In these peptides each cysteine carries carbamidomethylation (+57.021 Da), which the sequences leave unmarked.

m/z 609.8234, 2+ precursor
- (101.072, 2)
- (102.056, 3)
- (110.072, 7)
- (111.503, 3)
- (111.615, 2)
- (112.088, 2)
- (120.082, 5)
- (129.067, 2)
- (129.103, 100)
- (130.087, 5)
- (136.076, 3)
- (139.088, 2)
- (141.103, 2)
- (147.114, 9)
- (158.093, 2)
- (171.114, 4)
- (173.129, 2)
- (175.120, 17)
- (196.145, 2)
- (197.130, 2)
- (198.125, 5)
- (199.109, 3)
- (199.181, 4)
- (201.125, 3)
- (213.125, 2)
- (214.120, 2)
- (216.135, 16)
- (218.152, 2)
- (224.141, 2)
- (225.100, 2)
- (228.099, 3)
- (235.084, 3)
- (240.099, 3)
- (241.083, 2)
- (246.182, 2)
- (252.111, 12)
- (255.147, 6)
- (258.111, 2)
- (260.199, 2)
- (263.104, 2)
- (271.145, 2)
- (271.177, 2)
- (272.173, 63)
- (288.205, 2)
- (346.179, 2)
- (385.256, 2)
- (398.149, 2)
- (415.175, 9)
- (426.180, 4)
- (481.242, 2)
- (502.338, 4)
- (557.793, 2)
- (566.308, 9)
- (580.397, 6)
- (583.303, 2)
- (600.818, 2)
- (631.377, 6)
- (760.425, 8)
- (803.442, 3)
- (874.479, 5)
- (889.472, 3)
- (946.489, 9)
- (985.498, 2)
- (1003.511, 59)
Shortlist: {"SKGGEEETILR": "99%"}
PTMs: none | Calculated monoisotopic mass: 1217.6252 Da | Share of listed intensity explained: 35% | Backbone bonds with an ion: 9 of 10 | From protein: ATP-dependent permease (ADP1, A0A1D8PT53) | Protein positions: 709-719 | Organism: Candida albicans | Precursor neutral mass: 1217.632 Da | Order taken from the database: T8-I9
Fragment matches: 102.056 imm. E, 112.088 imm. R-NH3, 158.093 y1-NH3, 175.120 y1, 198.125 b2-H2O, 199.109 b2-NH3, 216.135 b2, 255.147 b3-H2O, 271.177 y2-NH3, 288.205 y2, 502.338 y4, 557.793 y10-NH3^2, 566.308 y10^2, 600.818 precursor-H2O^2, 631.377 y5, 760.425 y6, 889.472 y7, 946.489 y8, 985.498 y9-H2O, 1003.511 y9

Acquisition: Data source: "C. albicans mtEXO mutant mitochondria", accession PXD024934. The biological material was derived from Candida albicans. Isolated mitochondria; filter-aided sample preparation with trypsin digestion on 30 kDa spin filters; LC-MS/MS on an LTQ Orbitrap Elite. Sample conditions: material: isolated mitochondria; extract: FASP trypsin digest. Digestion protease: trypsin. Setup: LTQ Orbitrap Elite, HCD.